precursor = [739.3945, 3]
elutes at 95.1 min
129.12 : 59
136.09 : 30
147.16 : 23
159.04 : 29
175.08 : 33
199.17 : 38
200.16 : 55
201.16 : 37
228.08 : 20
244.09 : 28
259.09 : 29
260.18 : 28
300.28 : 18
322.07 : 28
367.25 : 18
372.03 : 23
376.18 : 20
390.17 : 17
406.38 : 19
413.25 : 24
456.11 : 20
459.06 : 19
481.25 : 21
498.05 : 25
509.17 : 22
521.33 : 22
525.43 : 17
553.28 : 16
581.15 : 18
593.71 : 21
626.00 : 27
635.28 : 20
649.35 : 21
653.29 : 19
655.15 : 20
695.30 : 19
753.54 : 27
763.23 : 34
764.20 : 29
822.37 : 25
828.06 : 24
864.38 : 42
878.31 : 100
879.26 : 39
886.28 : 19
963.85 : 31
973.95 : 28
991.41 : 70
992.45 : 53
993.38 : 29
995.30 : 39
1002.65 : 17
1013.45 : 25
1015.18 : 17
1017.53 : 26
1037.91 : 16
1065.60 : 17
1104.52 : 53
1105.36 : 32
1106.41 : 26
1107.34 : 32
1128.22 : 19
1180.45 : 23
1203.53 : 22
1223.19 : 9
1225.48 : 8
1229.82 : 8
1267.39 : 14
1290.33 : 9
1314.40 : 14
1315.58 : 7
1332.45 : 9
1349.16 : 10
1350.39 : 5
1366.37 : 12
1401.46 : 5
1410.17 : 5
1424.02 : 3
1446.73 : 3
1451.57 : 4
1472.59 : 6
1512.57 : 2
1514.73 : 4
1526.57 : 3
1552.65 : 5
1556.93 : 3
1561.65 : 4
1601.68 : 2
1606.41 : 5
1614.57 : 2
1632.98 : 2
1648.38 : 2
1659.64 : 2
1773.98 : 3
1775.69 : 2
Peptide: QVSVLAATNEVLLDQNAQFR, very strong
Mods: none; Molecular formula: C96H158N28O32; Calculated mass: 2215.1597 Da; Mass error: +0.9 ppm; Explained intensity: 35%; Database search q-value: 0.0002; Neutral mass: 2215.162 Da
Assigned peaks: 175.08 = y1 | 200.16 = a2 | 228.08 = b2 | 322.07 = y2 | 509.17 = b5-H2O | 521.33 = y4 | 581.15 = b6-NH3 | 635.28 = y5 | 763.23 = y6 | 878.31 = y7 | 879.26 = y7 iso1 | 991.41 = y8 | 992.45 = y8 iso1 | 995.30 = y18^2+ | 1013.45 = b10 | 1104.52 = y9 | 1105.36 = y9 iso1 | 1203.53 = y10 | 1225.48 = b12 | 1446.73 = y12 | 1601.68 = y14-NH3

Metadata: This sample is of Xenopus laevis origin. Sample conditions: material: egg extract; extract: biotinylated H3.3 N-terminal tail peptide pull-down, streptavidin beads. The protease here was trypsin. Measured on Orbitrap Fusion (HCD). Fragment masses are of low resolution, good to about 0.5 m/z.